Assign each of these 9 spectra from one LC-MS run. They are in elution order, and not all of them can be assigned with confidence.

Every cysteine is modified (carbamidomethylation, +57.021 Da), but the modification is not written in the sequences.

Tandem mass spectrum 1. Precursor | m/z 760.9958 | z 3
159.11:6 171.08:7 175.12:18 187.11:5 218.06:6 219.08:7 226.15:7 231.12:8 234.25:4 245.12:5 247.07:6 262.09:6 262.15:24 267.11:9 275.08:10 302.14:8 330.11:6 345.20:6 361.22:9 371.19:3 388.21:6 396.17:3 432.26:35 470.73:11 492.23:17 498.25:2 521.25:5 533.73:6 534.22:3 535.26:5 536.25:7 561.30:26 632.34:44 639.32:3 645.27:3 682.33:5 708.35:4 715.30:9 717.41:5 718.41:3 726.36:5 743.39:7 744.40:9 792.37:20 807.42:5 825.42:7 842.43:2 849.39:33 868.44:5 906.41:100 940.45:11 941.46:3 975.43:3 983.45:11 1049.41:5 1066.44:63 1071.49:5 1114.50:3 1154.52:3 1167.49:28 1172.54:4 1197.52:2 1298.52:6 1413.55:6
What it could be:
1) [Carbamyl]-PKHEFSVDMTCGGCAEAVSR (prob. 0.98)
Calculated monoisotopic mass: 2279.9722 Da
Residues whose order the peaks leave open: P1-E4, S6-V7
Ion assignments: 175.12: y1; 262.15: y2; 361.22: y3; 432.26: y4; 561.30: y5; 632.34: y6; 792.37: y7; 849.39: y8; 906.41: y9; 1066.44: y10; 533.73: y10^2; 1167.49: y11; 1298.52: y12; 1413.55: y13; 535.26: b4; 682.33: b5; 868.44: b7; 983.45: b8; 492.23: b8^2; 1114.50: b9; 245.12: y2-17; 1049.41: y10-17; 388.21: b3-18; 1197.52: b10-18; 159.11: internal SV-28; 187.11: internal SV; 218.06: internal CG; 219.08: internal DM-28; 247.07: internal DM; 262.09: internal TC; 267.11: internal HE; 275.08: internal CGG; 302.14: internal SVD; 371.19: internal AEAV

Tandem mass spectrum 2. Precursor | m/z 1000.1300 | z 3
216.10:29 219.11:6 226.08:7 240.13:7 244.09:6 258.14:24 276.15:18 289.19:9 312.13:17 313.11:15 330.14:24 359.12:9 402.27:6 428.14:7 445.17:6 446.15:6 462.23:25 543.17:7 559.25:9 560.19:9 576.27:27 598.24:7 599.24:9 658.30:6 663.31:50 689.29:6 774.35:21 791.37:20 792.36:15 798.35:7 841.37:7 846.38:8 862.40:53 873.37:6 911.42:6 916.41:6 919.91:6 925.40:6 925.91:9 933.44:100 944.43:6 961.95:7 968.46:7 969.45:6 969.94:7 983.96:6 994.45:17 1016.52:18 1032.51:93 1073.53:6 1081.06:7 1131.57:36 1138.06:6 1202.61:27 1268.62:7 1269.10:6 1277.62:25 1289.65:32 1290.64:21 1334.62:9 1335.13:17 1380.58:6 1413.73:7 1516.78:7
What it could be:
1) NSQDDYDEER[Deamidated]KTNLSAVVAAQSNWEK (prob. 0.75)
2) NSQDDYDEERKTN[Deamidated]LSAVVAAQSNWEK (prob. 0.20)
Too few site-determining ions to place the modification firmly.
Ion assignments (first sequence): 276.15: y2; 462.23: y3; 576.27: y4; 663.31: y5; 791.37: y6; 862.40: y7; 933.44: y8; 1032.51: y9; 1131.57: y10; 1202.61: y11; 1289.65: y12; 1516.78: y14; 1016.52: y18^2; 1081.06: y19^2; 1277.62: y22^2; 1335.13: y23^2; 330.14: b3; 445.17: b4; 560.19: b5; 258.14: y2-18; 559.25: y4-17; 774.35: y6-17; 916.41: y8-17; 1269.10: y22-17^2; 312.13: b3-18; 313.11: b3-17; 428.14: b4-17; 543.17: b5-17; 925.40: b16-18^2; 994.45: prec-17^3; 216.10: internal SQ; 244.09: internal QD; 359.12: internal QDD; 925.91: b16-18^2 13C

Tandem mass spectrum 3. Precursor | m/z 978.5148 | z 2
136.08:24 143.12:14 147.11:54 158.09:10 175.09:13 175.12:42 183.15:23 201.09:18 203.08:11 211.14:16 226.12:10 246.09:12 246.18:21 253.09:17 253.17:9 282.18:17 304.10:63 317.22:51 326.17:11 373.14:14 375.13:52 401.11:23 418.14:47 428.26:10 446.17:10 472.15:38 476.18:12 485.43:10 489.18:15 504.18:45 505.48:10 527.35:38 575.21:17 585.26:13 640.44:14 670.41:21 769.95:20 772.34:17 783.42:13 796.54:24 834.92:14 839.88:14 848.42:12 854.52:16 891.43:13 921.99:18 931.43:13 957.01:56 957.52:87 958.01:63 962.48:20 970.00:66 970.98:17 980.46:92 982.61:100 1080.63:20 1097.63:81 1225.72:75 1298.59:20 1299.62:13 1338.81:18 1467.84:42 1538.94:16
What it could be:
1) [Carbamyl]-AMGDAEIKDGERLPLAVK (prob. 0.99)
Calculated monoisotopic mass: 1955.0146 Da
Residues whose order the peaks leave open: A1-M2, G3-D4, G10-E11, P14-L15
Ion assignments: 147.11: y1; 246.18: y2; 317.22: y3; 527.35: y5; 640.44: y6; 796.54: y7; 982.61: y9; 1097.63: y10; 1225.72: y11; 1338.81: y12; 1467.84: y13; 769.95: y14^2; 246.09: b2; 418.14: b4; 489.18: b5; 1298.59: b12-18; 970.00: prec-17^2; 282.18: internal PLA; 304.10: internal MGD; 373.14: internal GDAE; 375.13: internal MGDA

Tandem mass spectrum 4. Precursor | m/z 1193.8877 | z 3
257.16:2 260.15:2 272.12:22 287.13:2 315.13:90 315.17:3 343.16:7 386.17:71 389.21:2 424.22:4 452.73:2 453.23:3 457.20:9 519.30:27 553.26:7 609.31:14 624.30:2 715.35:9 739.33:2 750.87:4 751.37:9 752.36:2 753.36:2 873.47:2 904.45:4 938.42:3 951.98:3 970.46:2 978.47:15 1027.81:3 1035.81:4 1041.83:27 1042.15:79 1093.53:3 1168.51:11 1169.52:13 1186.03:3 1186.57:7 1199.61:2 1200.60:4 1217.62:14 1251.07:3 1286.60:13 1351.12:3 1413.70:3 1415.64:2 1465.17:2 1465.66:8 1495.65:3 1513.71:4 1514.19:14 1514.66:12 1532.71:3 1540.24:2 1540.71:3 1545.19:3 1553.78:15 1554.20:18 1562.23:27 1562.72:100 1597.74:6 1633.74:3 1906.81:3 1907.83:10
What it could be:
1) [Carbamyl]-AAEAAPPTQEAQGETEPTEQAPDALEQAADTSRR (prob. 0.90)
Calculated monoisotopic mass: 3578.6357 Da
Residues whose order the peaks leave open: A1-E3, Q9-E14, T15-E16, P17-Q20, P22-D23, A24-E26, Q27-D30, T31-R34
Ion assignments: 519.30: y4; 260.15: y4^2; 904.45: y8; 452.73: y8^2; 1217.62: y11; 609.31: y11^2; 715.35: y13^2; 750.87: y14^2; 978.47: y18^2; 1093.53: y20^2; 1465.17: y27^2; 1513.71: y28^2; 1562.23: y29^2; 1597.74: y30^2; 315.13: b3; 386.17: b4; 457.20: b5; 752.36: b8; 1199.61: y11-18; 1200.60: y11-17; 287.13: a3; 272.12: internal AEA; 343.16: internal AEAA; 424.22: internal PPTQ; 553.26: internal PPTQE; 624.30: internal PPTQEA; 453.23: y8^2 13C

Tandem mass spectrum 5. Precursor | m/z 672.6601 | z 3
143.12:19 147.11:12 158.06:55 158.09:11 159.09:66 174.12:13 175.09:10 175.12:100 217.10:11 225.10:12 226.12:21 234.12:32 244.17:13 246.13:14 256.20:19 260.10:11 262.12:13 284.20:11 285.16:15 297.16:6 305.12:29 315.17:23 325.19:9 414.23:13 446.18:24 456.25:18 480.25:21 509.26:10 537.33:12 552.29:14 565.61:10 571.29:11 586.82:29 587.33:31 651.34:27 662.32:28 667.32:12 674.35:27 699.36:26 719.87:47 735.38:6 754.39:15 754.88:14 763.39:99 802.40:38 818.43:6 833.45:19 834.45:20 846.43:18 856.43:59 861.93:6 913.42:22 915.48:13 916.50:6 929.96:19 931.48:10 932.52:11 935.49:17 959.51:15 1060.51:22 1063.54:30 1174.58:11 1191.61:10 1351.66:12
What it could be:
1) [Carbamyl]-NFWSHETRLPSNTLDR (prob. 0.99)
Calculated monoisotopic mass: 2014.9609 Da
Residues whose order the peaks leave open: T7-L9, P10-D15
Ion assignments: 175.12: y1; 802.40: y7; 586.82: y10^2; 651.34: y11^2; 719.87: y12^2; 763.39: y13^2; 509.26: y13^3; 856.43: y14^2; 571.29: y14^3; 929.96: y15^2; 158.06: b1; 305.12: b2; 158.09: y1-17; 754.39: y13-18^2; 754.88: y13-17^2; 225.10: internal SH; 159.09: W immonium; 587.33: y10^2 13C

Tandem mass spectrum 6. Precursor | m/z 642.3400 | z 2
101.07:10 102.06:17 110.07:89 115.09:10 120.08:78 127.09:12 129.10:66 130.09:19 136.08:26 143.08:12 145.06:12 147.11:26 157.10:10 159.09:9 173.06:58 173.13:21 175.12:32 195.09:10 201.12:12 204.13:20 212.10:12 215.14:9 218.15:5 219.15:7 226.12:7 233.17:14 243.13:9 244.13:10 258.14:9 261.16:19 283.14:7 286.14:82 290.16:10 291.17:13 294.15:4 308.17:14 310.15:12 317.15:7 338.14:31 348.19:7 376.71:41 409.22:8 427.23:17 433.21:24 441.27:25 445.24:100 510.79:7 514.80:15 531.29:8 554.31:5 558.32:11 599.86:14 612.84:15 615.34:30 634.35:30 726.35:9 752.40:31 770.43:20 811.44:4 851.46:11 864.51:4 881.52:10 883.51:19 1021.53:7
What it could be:
1) [Carbamyl]-ELFVHGLPGSGK (prob. 0.99)
Calculated monoisotopic mass: 1282.6670 Da
Residues whose order the peaks leave open: none
Ion assignments: 147.11: y1; 204.13: y2; 291.17: y3; 348.19: y4; 445.24: y5; 558.32: y6; 615.34: y7; 752.40: y8; 376.71: y8^2; 173.06: b1; 286.14: b2; 433.21: b3; 726.35: b6; 129.10: y1-18; 130.09: y1-17; 427.23: y5-18; 145.06: a1; 258.14: a2; 195.09: internal HG; 233.17: internal LF-28; 261.16: internal LF; 294.15: internal VHG; 308.17: internal HGL; 102.06: E immonium; 110.07: H immonium; 120.08: F immonium

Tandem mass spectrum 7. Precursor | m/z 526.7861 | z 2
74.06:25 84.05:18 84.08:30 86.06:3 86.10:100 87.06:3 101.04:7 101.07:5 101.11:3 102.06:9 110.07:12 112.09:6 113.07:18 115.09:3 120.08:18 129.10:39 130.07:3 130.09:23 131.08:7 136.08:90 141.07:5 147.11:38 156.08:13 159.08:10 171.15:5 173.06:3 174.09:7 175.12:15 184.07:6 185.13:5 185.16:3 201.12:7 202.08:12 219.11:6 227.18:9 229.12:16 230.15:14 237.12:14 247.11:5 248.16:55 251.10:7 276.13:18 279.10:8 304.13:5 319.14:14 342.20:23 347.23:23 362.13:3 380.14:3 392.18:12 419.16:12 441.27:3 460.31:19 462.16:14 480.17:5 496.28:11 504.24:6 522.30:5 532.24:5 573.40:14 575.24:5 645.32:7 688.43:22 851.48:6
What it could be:
1) [Carbamyl]-GTYDILVTK (prob. 0.99)
Calculated monoisotopic mass: 1051.5550 Da
Residues whose order the peaks leave open: none
Ion assignments: 147.11: y1; 248.16: y2; 347.23: y3; 460.31: y4; 573.40: y5; 688.43: y6; 851.48: y7; 101.04: b1; 202.08: b2; 480.17: b4; 129.10: y1-18; 130.09: y1-17; 230.15: y2-18; 184.07: b2-18; 462.16: b4-18; 575.24: b5-18; 174.09: a2; 201.12: internal VT; 227.18: internal IL; 229.12: internal DI; 251.10: internal YD-28; 279.10: internal YD; 342.20: internal DIL; 362.13: internal TYD-18; 380.14: internal TYD; 392.18: internal YDI; 441.27: internal DILV; 74.06: T immonium; 84.08: K-17 immonium; 86.10: L/I immonium; 101.11: K immonium; 136.08: Y immonium

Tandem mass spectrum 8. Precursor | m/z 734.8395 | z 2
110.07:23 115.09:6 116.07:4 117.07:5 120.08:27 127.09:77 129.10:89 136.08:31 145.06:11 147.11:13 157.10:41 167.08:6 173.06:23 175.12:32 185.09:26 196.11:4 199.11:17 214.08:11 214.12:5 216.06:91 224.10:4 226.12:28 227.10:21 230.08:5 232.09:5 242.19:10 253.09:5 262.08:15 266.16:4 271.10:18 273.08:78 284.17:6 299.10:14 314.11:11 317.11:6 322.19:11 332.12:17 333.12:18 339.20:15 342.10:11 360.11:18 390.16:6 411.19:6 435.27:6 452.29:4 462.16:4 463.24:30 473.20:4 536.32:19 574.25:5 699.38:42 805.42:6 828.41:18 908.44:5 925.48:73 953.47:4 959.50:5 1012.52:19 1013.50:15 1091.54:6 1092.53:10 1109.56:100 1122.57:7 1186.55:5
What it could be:
1) [Carbamyl]-GDGSPSPEYTLFR (prob. 0.99)
Calculated monoisotopic mass: 1467.6630 Da
Residues whose order the peaks leave open: G1-D2, P5-S6, P7-E8
Ion assignments: 175.12: y1; 322.19: y2; 435.27: y3; 536.32: y4; 699.38: y5; 925.48: y7; 463.24: y7^2; 1109.56: y9; 216.06: b2; 273.08: b3; 360.11: b4; 908.44: y7-17; 1092.53: y9-17; 342.10: b4-18; 332.12: a4; 117.07: internal GS-28; 145.06: internal GS; 157.10: internal SP-28; 167.08: internal SP-18; 173.06: internal DG; 185.09: internal SP; 199.11: internal PE-28; 227.10: internal PE; 390.16: internal PEY; 411.19: internal PSPE; 574.25: internal PSPEY; 120.08: F immonium; 136.08: Y immonium

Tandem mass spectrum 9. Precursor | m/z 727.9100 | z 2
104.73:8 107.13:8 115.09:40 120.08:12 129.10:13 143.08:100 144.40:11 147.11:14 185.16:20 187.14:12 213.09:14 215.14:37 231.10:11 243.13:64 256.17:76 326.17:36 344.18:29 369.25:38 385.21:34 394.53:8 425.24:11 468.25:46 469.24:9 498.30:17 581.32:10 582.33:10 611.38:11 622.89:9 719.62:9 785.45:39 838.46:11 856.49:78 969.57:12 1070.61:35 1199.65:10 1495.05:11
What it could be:
1) [Carbamyl]-VLETLASSLHTLK (prob. 0.90)
Calculated monoisotopic mass: 1453.8140 Da
Residues whose order the peaks leave open: H10-L12
Ion assignments: 147.11: y1; 498.30: y4; 611.38: y5; 785.45: y7; 856.49: y8; 969.57: y9; 1070.61: y10; 1199.65: y11; 143.08: b1; 256.17: b2; 385.21: b3; 129.10: y1-18; 468.25: b4-18; 581.32: b5-18; 115.09: a1; 187.14: internal TL-28; 213.09: internal ET-18; 215.14: internal TL; 231.10: internal ET; 243.13: internal LE; 326.17: internal LET-18; 344.18: internal LET

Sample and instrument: Sample from Homo sapiens. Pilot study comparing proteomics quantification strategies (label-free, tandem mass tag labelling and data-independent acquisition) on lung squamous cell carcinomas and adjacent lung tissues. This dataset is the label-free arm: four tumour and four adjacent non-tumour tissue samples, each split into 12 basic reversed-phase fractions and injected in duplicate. Conditions of this sample: material: lung tissue; clinical group: lung squamous cell carcinoma tumor; method: label-free LC-MS/MS, Q Exactive, basic reversed-phase fractionation; fraction: bRPLC fraction 11. Proteins were cut into peptides with trypsin. The experiment used HCD for fragmentation.